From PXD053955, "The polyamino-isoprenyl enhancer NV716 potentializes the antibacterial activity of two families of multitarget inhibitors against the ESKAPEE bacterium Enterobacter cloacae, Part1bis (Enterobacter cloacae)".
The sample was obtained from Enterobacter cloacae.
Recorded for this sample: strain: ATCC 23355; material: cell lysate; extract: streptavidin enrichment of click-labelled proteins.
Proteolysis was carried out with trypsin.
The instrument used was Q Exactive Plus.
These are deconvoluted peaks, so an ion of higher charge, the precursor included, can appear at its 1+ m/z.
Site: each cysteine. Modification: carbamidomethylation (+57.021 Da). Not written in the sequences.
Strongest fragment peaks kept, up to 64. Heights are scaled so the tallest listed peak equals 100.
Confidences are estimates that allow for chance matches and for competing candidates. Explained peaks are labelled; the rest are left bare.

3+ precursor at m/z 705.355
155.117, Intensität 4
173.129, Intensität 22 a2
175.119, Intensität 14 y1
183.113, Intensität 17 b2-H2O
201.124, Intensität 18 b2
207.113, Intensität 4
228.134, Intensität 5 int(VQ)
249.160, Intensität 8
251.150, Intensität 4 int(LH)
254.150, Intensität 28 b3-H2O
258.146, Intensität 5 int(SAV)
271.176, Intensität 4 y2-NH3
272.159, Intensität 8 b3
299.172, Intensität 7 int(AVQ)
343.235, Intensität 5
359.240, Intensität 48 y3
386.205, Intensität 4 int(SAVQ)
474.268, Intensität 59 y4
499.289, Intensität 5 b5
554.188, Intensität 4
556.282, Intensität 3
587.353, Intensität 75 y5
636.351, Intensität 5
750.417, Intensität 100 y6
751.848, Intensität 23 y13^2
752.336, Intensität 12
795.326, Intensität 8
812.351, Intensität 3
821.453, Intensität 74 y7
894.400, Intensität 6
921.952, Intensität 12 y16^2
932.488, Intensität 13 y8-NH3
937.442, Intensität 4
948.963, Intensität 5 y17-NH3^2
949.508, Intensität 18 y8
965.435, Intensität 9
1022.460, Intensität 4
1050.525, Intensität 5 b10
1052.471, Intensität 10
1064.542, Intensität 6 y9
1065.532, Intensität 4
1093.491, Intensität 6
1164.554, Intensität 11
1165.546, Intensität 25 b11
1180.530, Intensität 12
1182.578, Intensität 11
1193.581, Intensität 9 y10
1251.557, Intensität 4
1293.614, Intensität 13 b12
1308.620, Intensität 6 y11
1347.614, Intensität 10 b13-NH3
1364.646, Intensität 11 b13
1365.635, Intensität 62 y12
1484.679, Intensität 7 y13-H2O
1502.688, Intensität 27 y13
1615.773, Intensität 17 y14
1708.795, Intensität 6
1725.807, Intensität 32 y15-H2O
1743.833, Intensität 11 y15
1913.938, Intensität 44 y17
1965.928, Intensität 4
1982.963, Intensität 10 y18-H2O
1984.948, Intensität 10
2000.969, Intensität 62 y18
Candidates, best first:
- LSAVQLHGDEDQAYIDALR: 99%
Modified residues: none; Elemental formula: C91H144N26O32; Theoretical neutral mass: 2113.0440 Da; Bonds covered: 17 of 18; Observed mass: 2113.043 Da; Residues whose order the peaks leave open: A17-L18